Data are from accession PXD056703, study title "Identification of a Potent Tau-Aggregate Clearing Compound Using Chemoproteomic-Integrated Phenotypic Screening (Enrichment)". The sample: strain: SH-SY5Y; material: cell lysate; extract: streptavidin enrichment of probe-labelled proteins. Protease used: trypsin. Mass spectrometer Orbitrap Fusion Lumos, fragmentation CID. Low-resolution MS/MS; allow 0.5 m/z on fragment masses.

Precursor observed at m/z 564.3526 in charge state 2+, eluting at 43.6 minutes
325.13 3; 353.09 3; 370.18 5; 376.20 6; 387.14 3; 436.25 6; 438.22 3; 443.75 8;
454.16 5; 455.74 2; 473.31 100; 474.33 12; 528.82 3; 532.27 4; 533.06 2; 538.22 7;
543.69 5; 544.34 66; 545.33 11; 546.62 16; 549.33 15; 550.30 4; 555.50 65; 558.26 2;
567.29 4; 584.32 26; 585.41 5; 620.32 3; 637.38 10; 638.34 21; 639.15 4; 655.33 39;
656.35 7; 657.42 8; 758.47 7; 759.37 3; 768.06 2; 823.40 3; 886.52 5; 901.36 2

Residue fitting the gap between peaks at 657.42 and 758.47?
gap=101.05; residue=threonine (T); residue mass=101.05

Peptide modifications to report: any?
Yes. On the peptide: a TMT 6/10/11-plex tag on K8.

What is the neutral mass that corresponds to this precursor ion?
It comes to 1126.691 Da, via (m/z − 1.00728) × 2.

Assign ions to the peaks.
353.09,b3-NH3
370.18,b3
376.20,y1
443.75,y6++
454.16,b4-NH3
473.31,y2
474.33,y2 isotope
544.34,y3
545.33,y3 isotope
555.50,parent-H2O++
567.29,b5-NH3
584.32,b5
585.41,b5 isotope
637.38,b6-H2O
638.34,b6-NH3
639.15,b6-NH3 isotope
655.33,b6
656.35,b6 isotope
657.42,y4
758.47,y5
759.37,y5 isotope
886.52,y6

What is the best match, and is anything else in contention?
1. QLQTLAPK(tmt)	0.99

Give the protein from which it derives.
5'-3' exonuclease PLD3 (PLD3, Q8IV08), residues 150 to 157.

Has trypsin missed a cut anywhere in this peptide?
Zero missed sites.

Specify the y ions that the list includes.
y1, y2, y3, y4, y5 and y6.

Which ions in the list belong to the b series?
b3, b5 and b6.